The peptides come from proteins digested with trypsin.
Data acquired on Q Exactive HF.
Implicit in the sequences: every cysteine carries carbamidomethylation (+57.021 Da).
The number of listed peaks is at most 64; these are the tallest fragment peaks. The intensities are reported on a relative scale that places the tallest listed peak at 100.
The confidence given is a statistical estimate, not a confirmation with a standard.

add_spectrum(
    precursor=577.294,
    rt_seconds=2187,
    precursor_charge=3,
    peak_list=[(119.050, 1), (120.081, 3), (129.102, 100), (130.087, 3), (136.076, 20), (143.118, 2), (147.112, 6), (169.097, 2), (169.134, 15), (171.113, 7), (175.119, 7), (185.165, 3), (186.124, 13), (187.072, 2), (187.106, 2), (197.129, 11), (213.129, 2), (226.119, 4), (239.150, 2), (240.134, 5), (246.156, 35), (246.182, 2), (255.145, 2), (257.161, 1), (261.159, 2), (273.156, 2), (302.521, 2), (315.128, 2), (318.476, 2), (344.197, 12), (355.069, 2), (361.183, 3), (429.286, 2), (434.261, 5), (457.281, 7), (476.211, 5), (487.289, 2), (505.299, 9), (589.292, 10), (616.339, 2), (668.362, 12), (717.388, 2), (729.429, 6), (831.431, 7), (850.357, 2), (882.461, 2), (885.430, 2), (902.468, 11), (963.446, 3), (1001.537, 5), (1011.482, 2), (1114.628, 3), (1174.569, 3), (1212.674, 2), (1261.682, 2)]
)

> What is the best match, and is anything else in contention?
LGEQKYEDVYASTVK
Conf.: 99%

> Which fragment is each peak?
y(1) (147.112), y(2) (246.182), y(4) (434.261), y(5) (505.299), y(6) (668.362), y(8) (882.461), y(10) (1174.569), b(2) (171.113), b(8) (963.446), y(1)-H2O (129.102), y(1)-NH3 (130.087), y(5)-H2O (487.289), a(2) (143.118), int. GEQ (315.128), Y immonium (136.076)
Likely also present: SGKPVFLVANKIDDAR (3+), giving y(1) (175.119), y(2) (246.156), b(3) (273.156), y(3) (361.183), y(4) (476.211), y(5) (589.292), y(6) (717.388), b(7) (729.429), y(7) (831.431), y(8) (902.468), y(9) (1001.537), y(10) (1114.628)